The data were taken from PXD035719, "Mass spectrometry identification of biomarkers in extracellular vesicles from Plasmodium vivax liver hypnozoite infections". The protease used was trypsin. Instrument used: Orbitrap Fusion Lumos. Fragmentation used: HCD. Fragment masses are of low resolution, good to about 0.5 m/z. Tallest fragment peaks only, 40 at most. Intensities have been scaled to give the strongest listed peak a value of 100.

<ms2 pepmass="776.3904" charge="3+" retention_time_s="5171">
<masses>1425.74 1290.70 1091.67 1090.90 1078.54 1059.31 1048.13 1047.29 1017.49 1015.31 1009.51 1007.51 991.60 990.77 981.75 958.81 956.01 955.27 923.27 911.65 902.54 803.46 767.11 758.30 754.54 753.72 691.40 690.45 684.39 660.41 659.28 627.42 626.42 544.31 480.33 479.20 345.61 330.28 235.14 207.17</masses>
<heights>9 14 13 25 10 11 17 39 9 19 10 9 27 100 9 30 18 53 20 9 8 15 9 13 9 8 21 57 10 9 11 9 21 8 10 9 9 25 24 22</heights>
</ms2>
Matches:
* FSIASNYRLEEDVLPEM(ox)GIK (probable)
Molecular formula: C103H163N25O34S | Precursor mass error: -0.9 ppm | Bond coverage: 8 of 19 | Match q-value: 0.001 | Measured neutral mass: 2326.149 Da
Peaks accounted for:
a2 207.17
b2 235.14
b3-H2O 330.28
y6²⁺ 345.61
y6 690.45
y6 isotope 691.40
y7 803.46
y8 902.54
y15²⁺ 911.65
y16²⁺ 955.27
y17-H2O²⁺ 981.75
y17²⁺ 990.77
y9 1017.49
y18²⁺ 1047.29
y19²⁺ or b19²⁺ 1090.90
b12 1425.74